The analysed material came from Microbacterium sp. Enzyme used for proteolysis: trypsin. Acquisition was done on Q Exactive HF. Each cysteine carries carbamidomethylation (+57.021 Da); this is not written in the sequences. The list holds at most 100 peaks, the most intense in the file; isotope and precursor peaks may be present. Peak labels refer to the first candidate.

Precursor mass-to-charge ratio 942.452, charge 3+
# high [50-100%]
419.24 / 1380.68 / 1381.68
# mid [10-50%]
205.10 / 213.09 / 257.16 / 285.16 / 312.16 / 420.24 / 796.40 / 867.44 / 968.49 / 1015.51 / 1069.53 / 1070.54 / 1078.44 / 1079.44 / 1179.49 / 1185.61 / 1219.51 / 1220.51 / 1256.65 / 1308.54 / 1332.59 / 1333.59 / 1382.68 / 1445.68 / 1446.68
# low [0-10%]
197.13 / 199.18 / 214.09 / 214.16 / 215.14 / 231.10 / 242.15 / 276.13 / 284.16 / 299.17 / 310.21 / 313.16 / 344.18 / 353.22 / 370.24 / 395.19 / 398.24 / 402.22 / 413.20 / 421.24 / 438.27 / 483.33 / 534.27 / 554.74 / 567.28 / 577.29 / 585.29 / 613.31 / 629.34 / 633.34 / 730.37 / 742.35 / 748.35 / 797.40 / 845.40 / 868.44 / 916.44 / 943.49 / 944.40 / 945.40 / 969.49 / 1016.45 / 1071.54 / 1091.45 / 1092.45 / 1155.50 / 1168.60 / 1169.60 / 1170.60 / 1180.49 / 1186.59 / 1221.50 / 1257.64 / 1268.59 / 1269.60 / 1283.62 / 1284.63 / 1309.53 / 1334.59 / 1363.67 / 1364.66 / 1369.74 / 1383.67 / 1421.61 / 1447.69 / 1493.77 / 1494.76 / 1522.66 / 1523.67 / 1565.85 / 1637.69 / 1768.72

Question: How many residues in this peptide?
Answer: 25 residues in total.

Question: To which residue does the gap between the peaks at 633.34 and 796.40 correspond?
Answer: Gap 163.06: tyrosine (Y), residue mass 163.06.

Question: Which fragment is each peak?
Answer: 419.24 (y3 +PFR), 534.27 (y4 +D), 633.34 (y5 +V), 796.40 (y6 +Y), 867.44 (y7 +A), 968.49 (y8 +T), 1069.53 (y9 +T), 1168.60 (y10 +V), 1283.62 (y11 +D), 1380.68 (y12 +P), 1493.77 (y13 +I), 205.10 (b2 +GF), 276.13 (b3 +A), 613.31 (b6 +SIH), 742.35 (b7 +E), 944.40 (b9 +SD), 1091.45 (b10 +M[+15.9949]), 1219.51 (b11 +Q), 1332.59 (b12 +L), 1445.68 (b13 +I), 402.22 (y3-NH3), 1363.67 (y12-NH3), 1155.50 (b11-CH4SO), 1268.59 (b12-CH4SO), 1381.68 (b13-CH4SO), 312.16 (int PDV), 413.20 (int PDVT), 585.29 (int PDVTTA), 313.16 (int PDV M+1), 420.24 (y3 M+1), 421.24 (y3 M+2), 797.40 (y6 M+1), 868.44 (y7 M+1), 945.40 (b9 M+1), 969.49 (y8 M+1), 1070.54 (y9 M+1), 1071.54 (y9 M+2), 1092.45 (b10 M+1), 1169.60 (y10 M+1), 1170.60 (y10 M+2), 1220.51 (b11 M+1), 1221.50 (b11 M+2), 1269.60 (b12-CH4SO M+1), 1284.63 (y11 M+1), 1333.59 (b12 M+1), 1334.59 (b12 M+2), 1364.66 (y12-NH3 M+1), 1382.68 (b13-CH4SO M+1), 1446.68 (b13 M+1), 1447.69 (b13 M+2), 1494.76 (y13 M+1)

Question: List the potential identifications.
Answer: {"GFASIHESDM[+15.9949]QLIPDVTTAYVDPFR": 0.99}
Likely interfering peptide: YGVPVLAGIVADTPEEVR [z=2] - 730.37 (y6), 845.40 (y7), 916.44 (y8), 1015.51 (y9), 1185.61 (y11), 1256.65 (y12), 1369.74 (y13), 1565.85 (y15)